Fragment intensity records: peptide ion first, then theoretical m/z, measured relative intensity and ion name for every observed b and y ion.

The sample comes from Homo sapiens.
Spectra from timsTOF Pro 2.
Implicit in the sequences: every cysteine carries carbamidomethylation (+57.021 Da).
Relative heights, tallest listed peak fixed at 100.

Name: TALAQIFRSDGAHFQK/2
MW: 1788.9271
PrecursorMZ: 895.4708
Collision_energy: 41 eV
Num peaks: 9
422.240 75 y3
687.357 63 y6
889.416 80 y8
901.525 100 b8
988.557 36 b9
1103.584 34 b10
1231.643 31 b12
1305.670 39 y11
1368.702 36 b13

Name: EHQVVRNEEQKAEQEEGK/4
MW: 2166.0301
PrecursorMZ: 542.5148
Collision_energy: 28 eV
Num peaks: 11
267.109 89 b2
333.177 56 y3
395.167 52 b3
496.749 77 b8²⁺
561.270 94 b9²⁺
588.281 86 y10²⁺
590.278 71 y5
652.802 100 y11²⁺
689.347 90 b11²⁺
719.321 65 y6
790.358 19 y7

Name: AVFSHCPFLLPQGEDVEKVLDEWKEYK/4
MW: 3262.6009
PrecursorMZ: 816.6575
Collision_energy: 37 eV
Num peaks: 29
310.176 90 y2
439.219 63 y3
441.721 74 y6²⁺
473.716 96 b8²⁺
530.258 79 b9²⁺
542.272 63 b5
567.314 51 y4
586.800 38 b10²⁺
635.326 23 b11²⁺
699.355 51 b12²⁺
702.303 91 b6
753.393 14 y5
840.928 75 y13²⁺
882.436 48 y6
905.449 30 y14²⁺
933.960 100 y15²⁺
946.424 36 b8
997.463 34 y7
997.989 66 y16²⁺
1046.515 99 y17²⁺
1059.508 45 b9
1103.057 5 y18²⁺
1110.547 52 y8
1134.080 44 b20²⁺
1172.592 84 b10
1209.615 49 y9
1281.660 32 y21²⁺
1349.155 49 b23²⁺
1466.753 24 y11

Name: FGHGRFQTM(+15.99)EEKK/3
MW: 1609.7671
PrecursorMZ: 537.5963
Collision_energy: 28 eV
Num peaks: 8
635.316 90 y10²⁺
668.791 100 b11²⁺
680.328 37 y5
732.357 78 y12²⁺
732.838 69 b12²⁺
781.376 67 y6
830.406 66 b7
931.453 37 b8

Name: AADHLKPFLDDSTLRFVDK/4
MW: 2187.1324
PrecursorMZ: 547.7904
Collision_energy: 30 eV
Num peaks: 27
262.140 32 y2
367.203 35 b7²⁺
395.167 75 b4
440.737 47 b8²⁺
483.274 52 y8²⁺
508.251 26 b5
508.277 22 y4
540.788 60 y9²⁺
554.793 39 b10²⁺
598.301 100 y10²⁺
612.306 38 b11²⁺
636.346 46 b6
654.843 42 y11²⁺
728.378 38 y12²⁺
733.399 24 b7
776.904 45 y13²⁺
777.462 35 y6
840.939 34 b15²⁺
878.509 20 y7
880.468 21 b8
914.473 25 b16²⁺
965.541 19 y8
1080.568 18 y9
1195.595 9 y10
1223.605 45 b11
1308.679 9 y11
1310.638 33 b12

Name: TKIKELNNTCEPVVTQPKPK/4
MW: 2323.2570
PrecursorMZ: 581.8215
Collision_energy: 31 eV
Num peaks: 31
244.166 40 y2
343.234 19 b3
349.713 10 y6²⁺
399.248 55 y7²⁺
414.253 31 b7²⁺
469.313 53 y4
471.274 3 b8²⁺
471.329 40 b4
497.308 41 y9²⁺
521.798 36 b9²⁺
561.830 18 y10²⁺
597.372 17 y5
600.372 15 b5
601.814 31 b10²⁺
641.845 32 y11²⁺
666.335 82 b11²⁺
692.369 34 y12²⁺
698.420 36 y6
713.456 17 b6
714.861 100 b12²⁺
764.395 28 b13²⁺
797.488 69 y7
813.930 21 b14²⁺
827.499 19 b7
896.556 22 y8
928.483 35 b16²⁺
941.541 14 b8
993.609 28 y9
1042.589 15 b9
1202.620 22 b10
1331.662 18 b11

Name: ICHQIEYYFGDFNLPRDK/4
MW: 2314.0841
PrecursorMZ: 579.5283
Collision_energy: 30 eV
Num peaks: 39
258.150 6 y4²⁺
274.122 6 b2
314.692 8 y5²⁺
326.665 7 b5²⁺
371.714 7 y6²⁺
391.187 6 b6²⁺
411.181 8 b3
418.241 1 y3
445.248 14 y7²⁺
472.718 9 b7²⁺
502.762 5 y8²⁺
515.294 26 y4
531.272 23 y9²⁺
539.240 23 b4
554.250 6 b8²⁺
604.807 100 y10²⁺
628.378 8 y5
652.324 17 b5
686.338 27 y11²⁺
713.808 1 b11²⁺
742.421 25 y6
767.870 13 y12²⁺
781.366 17 b6
787.343 7 b12²⁺
832.391 6 y13²⁺
844.364 6 b13²⁺
889.489 8 y7
900.906 4 b14²⁺
944.429 24 b7
952.963 7 y15²⁺
1004.516 9 y8
1021.492 4 y16²⁺
1061.537 19 y9
1107.493 10 b8
1208.606 5 y10
1254.561 4 b9
1371.669 2 y11
1426.610 1 b11
1534.733 5 y12

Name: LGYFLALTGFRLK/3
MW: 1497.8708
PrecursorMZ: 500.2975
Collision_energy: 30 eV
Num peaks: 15
334.176 47 b3
416.298 52 y3
453.282 94 y8²⁺
481.245 45 b4
509.824 98 y9²⁺
583.358 74 y10²⁺
620.348 43 b11²⁺
620.388 75 y5
664.890 61 y11²⁺
665.366 59 b6
721.436 58 y6
834.520 47 y7
905.557 100 y8
1018.641 31 y9
1165.709 25 y10

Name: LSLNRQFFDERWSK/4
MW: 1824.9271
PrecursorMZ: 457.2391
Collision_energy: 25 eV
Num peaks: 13
353.188 54 y5²⁺
410.701 47 y6²⁺
420.224 32 y3
484.235 26 y7²⁺
576.325 19 y4
621.799 36 y9²⁺
705.368 42 y5
756.871 100 y11²⁺
813.413 25 y12²⁺
820.395 20 y6
967.463 32 y7
1114.532 14 y8
1250.616 20 b10

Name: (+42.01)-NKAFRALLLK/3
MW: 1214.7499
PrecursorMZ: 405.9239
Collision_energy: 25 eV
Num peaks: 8
260.197 80 y2
365.703 69 b6²⁺
373.281 37 y3
486.365 21 y4
557.402 100 y5
659.362 79 b5
730.399 53 b6
843.484 30 b7